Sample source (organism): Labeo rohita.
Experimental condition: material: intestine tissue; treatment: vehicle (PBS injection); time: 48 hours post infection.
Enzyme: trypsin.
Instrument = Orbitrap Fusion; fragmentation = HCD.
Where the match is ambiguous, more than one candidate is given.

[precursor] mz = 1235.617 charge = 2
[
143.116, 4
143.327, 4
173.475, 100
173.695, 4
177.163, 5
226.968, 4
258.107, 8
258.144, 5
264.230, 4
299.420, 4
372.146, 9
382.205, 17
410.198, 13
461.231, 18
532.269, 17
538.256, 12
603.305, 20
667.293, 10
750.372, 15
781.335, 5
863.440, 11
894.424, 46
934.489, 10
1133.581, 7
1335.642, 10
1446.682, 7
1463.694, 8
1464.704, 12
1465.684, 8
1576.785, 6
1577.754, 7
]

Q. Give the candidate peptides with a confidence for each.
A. (pyro)-QQGIQENLIQSDAQALFAAGEQK, 99%

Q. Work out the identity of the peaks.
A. 258.107 is int QE, 258.144 is y2-NH3, 372.146 is int QEN, 382.205 is a4, 410.198 is b4, 461.231 is y4, 532.269 is y5, 538.256 is b5, 603.305 is y6, 667.293 is b6, 750.372 is y7, 781.335 is b7, 894.424 is b8, 934.489 is y9, 1133.581 is y11, 1335.642 is y13, 1446.682 is y14-NH3, 1463.694 is y14, 1464.704 is y14 M+1, 1576.785 is y15

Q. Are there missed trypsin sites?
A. No site was missed.

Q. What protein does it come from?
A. Annexin (H4Q32_005336, A0ABQ8N0F3), residues 183 to 205; it is shared, with other genes numbering 2.

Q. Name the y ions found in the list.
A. y4, y5, y6, y7, y9, y11, y13, y14 and y15.

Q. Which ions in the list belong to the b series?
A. b4, b5, b6, b7 and b8.